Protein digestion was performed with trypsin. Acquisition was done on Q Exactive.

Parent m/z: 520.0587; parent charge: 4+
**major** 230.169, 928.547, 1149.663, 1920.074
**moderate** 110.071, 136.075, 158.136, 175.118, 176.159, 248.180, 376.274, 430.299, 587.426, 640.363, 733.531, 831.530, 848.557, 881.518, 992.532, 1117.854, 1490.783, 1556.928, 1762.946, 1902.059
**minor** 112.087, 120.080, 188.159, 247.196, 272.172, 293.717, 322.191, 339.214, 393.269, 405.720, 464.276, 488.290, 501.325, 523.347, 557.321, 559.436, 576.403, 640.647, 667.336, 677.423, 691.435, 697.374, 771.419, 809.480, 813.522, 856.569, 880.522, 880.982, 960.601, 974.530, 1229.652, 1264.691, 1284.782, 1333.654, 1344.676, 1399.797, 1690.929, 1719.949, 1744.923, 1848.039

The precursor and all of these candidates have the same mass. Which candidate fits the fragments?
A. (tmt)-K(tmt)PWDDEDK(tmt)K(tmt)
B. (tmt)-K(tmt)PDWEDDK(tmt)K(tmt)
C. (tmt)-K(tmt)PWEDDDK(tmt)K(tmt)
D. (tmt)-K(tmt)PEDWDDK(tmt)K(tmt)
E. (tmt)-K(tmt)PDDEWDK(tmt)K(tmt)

Best fit: D
Matched fragment ions of the b and y series: 8 for A, 8 for B, 8 for C, 12 for D and 8 for E.

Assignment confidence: confident, 99%
Ions assigned: y1 (376.274), y2 (733.531), y3 (848.557), y5 (1149.663), y6 (1264.691), y7(2+) (697.374), y8 (1490.783), b1 (587.426), b3 (813.522), b4 (928.547), b6 (1229.652), b7 (1344.676), y3-NH3 (831.530), a1 (559.436), whole tag (230.169)